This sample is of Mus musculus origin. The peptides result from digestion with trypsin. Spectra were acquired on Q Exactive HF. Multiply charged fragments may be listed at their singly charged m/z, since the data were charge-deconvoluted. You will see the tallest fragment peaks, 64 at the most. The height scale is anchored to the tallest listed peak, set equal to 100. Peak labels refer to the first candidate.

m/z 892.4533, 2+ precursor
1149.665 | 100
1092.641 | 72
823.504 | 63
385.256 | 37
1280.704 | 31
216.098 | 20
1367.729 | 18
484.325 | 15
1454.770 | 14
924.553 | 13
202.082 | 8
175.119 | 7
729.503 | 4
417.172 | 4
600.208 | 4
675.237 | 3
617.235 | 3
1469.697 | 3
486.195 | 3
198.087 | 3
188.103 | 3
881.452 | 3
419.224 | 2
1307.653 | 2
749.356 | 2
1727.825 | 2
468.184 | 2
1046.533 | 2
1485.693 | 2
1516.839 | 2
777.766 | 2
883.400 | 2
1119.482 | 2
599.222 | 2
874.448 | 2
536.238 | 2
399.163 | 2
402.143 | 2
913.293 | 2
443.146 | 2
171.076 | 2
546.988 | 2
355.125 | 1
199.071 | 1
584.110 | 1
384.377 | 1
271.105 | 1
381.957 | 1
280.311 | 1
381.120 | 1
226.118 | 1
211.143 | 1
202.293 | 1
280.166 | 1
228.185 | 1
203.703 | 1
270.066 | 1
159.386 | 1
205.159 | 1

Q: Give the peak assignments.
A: 1149.67 y11, 1092.64 y10, 823.50 y7, 385.26 y3, 1280.70 y12, 216.10 b2, 1367.73 y13, 484.33 y4, 1454.77 y14, 924.55 y8, 202.08 int NS, 175.12 y1, 417.17 b4, 675.24 b7-NH3, 617.24 b6-H2O, 486.20 b5-H2O, 198.09 b2-H2O, 188.10 a2, 399.16 b4-H2O, 199.07 b2-NH3, 226.12 int GPA, 211.14 int PL

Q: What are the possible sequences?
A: NTNSSMGPATPLEVPLR, probability 99%

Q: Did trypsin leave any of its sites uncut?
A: No missed sites.

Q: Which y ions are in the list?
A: y1, y3, y4, y7, y8, y10, y11, y12, y13 and y14.

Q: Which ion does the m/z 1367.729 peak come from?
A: The annotation at m/z 1367.729 is y13, which stands for the last 13 residues (SMGPATPLEVPLR), charge 1+.

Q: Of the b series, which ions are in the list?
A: b2 and b4.